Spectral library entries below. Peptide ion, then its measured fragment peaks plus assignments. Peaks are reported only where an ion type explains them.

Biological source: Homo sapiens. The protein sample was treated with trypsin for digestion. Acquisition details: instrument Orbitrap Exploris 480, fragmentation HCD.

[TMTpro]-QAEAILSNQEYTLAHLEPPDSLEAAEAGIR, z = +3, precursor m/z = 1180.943
110.07 46 immonium H
136.08 5 immonium Y
175.12 9 y1
181.11 3 internal AH-CO
209.10 8 internal AH
223.16 6 internal HL-CO
243.11 3 internal NQ
251.15 8 internal HL
258.11 4 internal QE
305.21 3 tag ion
322.19 7 internal LAH
362.18 10 internal HLE-H2O
380.19 5 internal HLE
416.26 14 y4
433.27 14 b1
451.23 3 internal AHLE
459.18 5 internal SNQE
504.31 8 b2
633.35 16 b3
663.34 11 y13++
687.38 11 y7
704.39 33 b4
789.48 4 a5
816.42 4 y8
817.47 48 b5
930.56 35 b6
987.52 5 b15++
999.58 3 b7-H2O
1016.54 33 y10
1017.59 8 b7
1108.58 6 b17++
1131.56 5 y11
1228.62 11 y12
1259.69 6 b9
1307.66 5 y13-H2O
1308.65 6 y13-NH3
1325.67 100 y13
1388.73 8 b10
1436.70 7 y14-H2O
1454.71 23 y14
1551.80 4 b11
1567.80 19 y15
1704.86 11 y16
1775.89 7 y17
1836.96 6 b14
Confidence: confident